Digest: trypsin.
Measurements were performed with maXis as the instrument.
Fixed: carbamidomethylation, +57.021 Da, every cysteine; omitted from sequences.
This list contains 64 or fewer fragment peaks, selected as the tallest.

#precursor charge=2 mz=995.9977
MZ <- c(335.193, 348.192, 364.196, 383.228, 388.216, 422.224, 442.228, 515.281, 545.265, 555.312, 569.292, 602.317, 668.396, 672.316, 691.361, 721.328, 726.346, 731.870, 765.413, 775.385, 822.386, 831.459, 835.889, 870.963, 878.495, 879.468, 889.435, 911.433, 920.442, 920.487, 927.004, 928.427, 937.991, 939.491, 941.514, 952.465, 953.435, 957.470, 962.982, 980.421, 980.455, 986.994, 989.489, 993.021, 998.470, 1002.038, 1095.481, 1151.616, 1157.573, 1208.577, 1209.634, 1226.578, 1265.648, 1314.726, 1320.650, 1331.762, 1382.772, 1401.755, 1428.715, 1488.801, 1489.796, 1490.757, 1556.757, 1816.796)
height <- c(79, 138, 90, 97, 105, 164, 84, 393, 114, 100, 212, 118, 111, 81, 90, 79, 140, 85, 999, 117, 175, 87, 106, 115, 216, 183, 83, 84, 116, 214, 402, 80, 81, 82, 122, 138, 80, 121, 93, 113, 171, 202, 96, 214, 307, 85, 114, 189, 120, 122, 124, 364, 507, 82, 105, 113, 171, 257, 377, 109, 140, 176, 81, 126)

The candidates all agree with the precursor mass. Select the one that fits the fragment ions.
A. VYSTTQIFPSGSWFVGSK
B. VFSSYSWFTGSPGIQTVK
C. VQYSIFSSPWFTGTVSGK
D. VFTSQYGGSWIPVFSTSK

Option D: VFTSQYGGSWIPVFSTSK.

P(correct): 99%
Fragment assignments: y7 765.413, y12 1265.648, y13 1428.715, b11 1226.578, y8 878.495, y5 569.292, precursor-H2O^2 986.994, y10 1151.616, b8-H2O 822.386, y4 422.224, b6 726.346, b3 348.192, b11-H2O 1208.577, b10-H2O 1095.481, b5-H2O 545.265, y14 1556.757, y3 335.193